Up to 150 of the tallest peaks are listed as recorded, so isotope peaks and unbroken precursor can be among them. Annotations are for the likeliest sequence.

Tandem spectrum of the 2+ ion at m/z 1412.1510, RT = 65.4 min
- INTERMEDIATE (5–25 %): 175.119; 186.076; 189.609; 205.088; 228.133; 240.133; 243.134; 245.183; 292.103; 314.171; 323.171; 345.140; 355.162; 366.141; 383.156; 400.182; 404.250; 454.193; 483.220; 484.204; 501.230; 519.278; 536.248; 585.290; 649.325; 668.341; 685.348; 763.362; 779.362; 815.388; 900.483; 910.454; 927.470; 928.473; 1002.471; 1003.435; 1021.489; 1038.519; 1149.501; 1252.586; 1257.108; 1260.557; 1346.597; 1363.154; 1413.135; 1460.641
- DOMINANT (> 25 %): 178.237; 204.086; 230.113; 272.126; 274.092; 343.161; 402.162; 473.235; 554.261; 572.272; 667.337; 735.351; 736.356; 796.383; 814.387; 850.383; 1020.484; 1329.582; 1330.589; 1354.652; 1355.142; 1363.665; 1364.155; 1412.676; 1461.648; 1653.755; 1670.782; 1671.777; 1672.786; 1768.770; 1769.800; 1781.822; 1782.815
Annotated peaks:
m/z 404.250: y3 +KEK
m/z 519.278: y4 +D
m/z 735.351: y6 +SE
m/z 850.383: y7 +D
m/z 1020.484: y9 +GL
m/z 1768.770: y15
m/z 230.113: b2 +TQ
m/z 345.140: b3 +D
m/z 402.162: b4 +G
m/z 501.230: b5 +V
m/z 572.272: b6 +A
m/z 685.348: b7 +L
m/z 814.387: b8 +E
m/z 927.470: b9 +I
m/z 1002.471: y9-H2O
m/z 1260.557: y11-NH3
m/z 1346.597: y12-H3PO4
m/z 1460.641: y13-H3PO4
m/z 1670.782: y15-H3PO4
m/z 483.220: b5-H2O
m/z 484.204: b5-NH3
m/z 554.261: b6-H2O
m/z 667.337: b7-H2O
m/z 796.383: b8-H2O
m/z 910.454: b9-NH3
m/z 1038.519: b10-NH3
m/z 473.235: a5
m/z 1363.154: precursor-H3PO4++
m/z 228.133: internal-LN
m/z 243.134: internal-LE
m/z 272.126: internal-DGV
m/z 314.171: internal-ALE
m/z 343.161: internal-DGVA
m/z 400.182: internal-QDGV
m/z 668.341: b7-H2O 13C
m/z 736.356: y6 13C
m/z 815.388: b8 13C
m/z 928.473: b9 13C
m/z 1021.489: y9 13C
m/z 1461.648: y13-H3PO4 13C
m/z 1671.777: y15-H3PO4 13C
m/z 1672.786: y15-H3PO4 13C2
Peptide call: TQDGVALEIQPLNS(ph)QEGLDSEDKEK, 0.99
Formula: C114H188N31O50P | Share of listed intensity explained: 58% | Bonds covered: 14 of 24 | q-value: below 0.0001 | Protein: Plasma membrane calcium-transporting ATPase 4 (Atp2b4, Q6Q477) | Neutral mass: 2822.287 Da

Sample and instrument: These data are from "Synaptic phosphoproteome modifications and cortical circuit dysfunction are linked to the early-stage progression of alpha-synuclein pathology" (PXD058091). Derived from Mus musculus. Sample conditions: strain: C57; material: sensorimotor cortex homogenate; treatment: alpha-synuclein preformed fibrils; time: 3 months post-injection; extract: phosphopeptide enrichment (PolyMAC). The protease here was trypsin. Instrument: Orbitrap Fusion Lumos (fragmentation by HCD).